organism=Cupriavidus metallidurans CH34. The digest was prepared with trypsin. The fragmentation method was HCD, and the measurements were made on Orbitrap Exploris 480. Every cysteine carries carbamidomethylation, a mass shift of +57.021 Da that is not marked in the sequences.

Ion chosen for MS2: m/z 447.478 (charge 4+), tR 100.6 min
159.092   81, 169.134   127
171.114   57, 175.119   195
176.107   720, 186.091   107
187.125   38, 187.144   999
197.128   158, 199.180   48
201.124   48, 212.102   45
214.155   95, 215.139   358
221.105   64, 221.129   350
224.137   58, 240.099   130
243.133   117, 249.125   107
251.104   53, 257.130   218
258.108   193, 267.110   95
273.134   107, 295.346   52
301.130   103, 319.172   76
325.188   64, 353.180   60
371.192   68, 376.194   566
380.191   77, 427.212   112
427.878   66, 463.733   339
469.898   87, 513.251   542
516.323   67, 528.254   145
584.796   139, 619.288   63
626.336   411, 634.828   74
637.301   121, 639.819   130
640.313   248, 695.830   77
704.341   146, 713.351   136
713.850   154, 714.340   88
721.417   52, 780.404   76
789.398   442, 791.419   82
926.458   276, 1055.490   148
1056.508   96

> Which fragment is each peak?
175.119: y1 +R | 319.172: y3 +GS | 376.194: y4 +G | 513.251: y5 +H | 257.130: y5^2+ | 626.336: y6 +I | 789.398: y7 +Y | 926.458: y8 +H | 463.733: y8^2+ | 528.254: y9^2+ +E | 584.796: y10^2+ +L | 713.351: y12^2+ +EQ | 249.125: b2 +FT | 639.819: y11-H2O^2+ | 640.313: y11-NH3^2+ | 704.341: y12-H2O^2+ | 221.129: a2 | 187.144: internal TI-CO | 197.128: internal TI-H2O | 215.139: internal TI | 240.099: internal EQ-H2O | 243.133: internal IE | 258.108: internal EQ | 267.110: internal EH | 273.134: internal HY-CO | 301.130: internal HY | 353.180: internal IEQ-H2O | 371.192: internal IEQ | 380.191: internal LEH | 713.850: y12^2+ 13C

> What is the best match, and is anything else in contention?
FTIEQLEHYIHGGSR
ID confidence: secure
Runners-up: n/a

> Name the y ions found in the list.
y1, y3, y4, y5, y6, y7, y8, y9, y10 and y12.

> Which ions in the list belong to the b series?
b2.

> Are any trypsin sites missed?
No.